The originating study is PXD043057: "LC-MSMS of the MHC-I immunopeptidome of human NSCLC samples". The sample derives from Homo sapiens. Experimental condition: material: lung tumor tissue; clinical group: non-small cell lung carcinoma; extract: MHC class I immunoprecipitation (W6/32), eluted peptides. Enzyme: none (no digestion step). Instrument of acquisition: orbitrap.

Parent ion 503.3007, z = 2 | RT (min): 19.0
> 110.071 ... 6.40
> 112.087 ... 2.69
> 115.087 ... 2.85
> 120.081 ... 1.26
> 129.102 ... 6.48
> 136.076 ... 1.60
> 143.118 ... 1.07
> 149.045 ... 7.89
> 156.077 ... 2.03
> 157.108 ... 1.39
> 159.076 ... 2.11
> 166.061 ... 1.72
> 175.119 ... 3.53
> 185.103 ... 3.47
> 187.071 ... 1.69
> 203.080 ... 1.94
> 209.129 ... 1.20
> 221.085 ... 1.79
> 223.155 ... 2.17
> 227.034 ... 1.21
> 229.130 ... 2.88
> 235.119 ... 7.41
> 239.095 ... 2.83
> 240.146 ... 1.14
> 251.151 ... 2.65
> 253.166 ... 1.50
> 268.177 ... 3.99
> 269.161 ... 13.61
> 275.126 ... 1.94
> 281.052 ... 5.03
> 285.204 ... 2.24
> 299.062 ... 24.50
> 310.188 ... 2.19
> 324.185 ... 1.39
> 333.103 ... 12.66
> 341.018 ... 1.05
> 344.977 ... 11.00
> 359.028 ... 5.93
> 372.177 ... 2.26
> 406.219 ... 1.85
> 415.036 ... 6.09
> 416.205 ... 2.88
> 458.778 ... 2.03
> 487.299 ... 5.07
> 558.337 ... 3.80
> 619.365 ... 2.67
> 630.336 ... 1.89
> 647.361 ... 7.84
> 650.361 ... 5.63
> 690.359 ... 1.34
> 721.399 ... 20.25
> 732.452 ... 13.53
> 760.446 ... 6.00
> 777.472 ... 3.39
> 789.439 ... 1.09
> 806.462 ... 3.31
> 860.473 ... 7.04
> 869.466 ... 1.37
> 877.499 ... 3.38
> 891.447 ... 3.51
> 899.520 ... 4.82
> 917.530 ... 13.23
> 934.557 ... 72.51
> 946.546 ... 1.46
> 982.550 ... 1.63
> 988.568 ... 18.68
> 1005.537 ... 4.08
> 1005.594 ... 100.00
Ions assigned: {"y5": 487.299, "y6 +A": 558.337, "y7 +Y": 721.399, "y8 +R": 877.499, "b2 +KR": 285.204, "b6": 647.361, "b6^2": 324.185, "b7 +L": 760.446, "b8^2 +R": 458.778, "y2-NH3": 229.130, "y8-NH3": 860.473, "b2-NH3": 268.177, "b4-H2O^2": 251.151, "b6-NH3": 630.336, "b8-NH3": 899.520, "a6": 619.365, "a7": 732.452, "precursor": 1005.594, "R-NH3 immonium": 112.087, "Y immonium": 136.076}
Proposed sequence: KRYAGALRA (confidence 0.99)
Chemical formula: C44H76N16O11 | Calculated monoisotopic mass: 1004.5879 Da | Precursor error: -1.1 ppm | Backbone bonds with an ion: 7 of 8 | Taxon: Homo sapiens | Observed mass: 1004.587 Da | Order taken from the database: G5-A6